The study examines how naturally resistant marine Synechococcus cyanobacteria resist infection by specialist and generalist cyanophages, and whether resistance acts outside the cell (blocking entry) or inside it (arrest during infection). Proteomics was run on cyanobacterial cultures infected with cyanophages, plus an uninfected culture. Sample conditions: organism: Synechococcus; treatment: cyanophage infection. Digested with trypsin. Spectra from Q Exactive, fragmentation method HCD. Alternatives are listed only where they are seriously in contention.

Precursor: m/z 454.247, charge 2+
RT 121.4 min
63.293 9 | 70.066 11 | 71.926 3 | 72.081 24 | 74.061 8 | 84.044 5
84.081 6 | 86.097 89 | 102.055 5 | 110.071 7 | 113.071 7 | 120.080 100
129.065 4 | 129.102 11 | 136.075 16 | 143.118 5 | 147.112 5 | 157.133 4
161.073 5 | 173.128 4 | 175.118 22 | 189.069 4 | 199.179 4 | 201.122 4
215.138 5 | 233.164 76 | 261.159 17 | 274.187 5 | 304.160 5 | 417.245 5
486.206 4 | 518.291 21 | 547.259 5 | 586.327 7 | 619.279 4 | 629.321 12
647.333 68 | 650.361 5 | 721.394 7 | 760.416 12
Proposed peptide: FLETLER - 0.99
Formula: C41H66N10O13
Intensity explained: 74%
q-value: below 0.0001
Fragment ions:
74.061 → T immonium
84.044 → E-H2O immonium
86.097 → L/I immonium
102.055 → E immonium
120.080 → F immonium
175.118 → y1
215.138 → int(TL)
233.164 → a2
261.159 → b2
304.160 → y2
417.245 → y3
518.291 → y4
586.327 → b5-H2O
629.321 → y5-H2O
647.333 → y5
760.416 → y6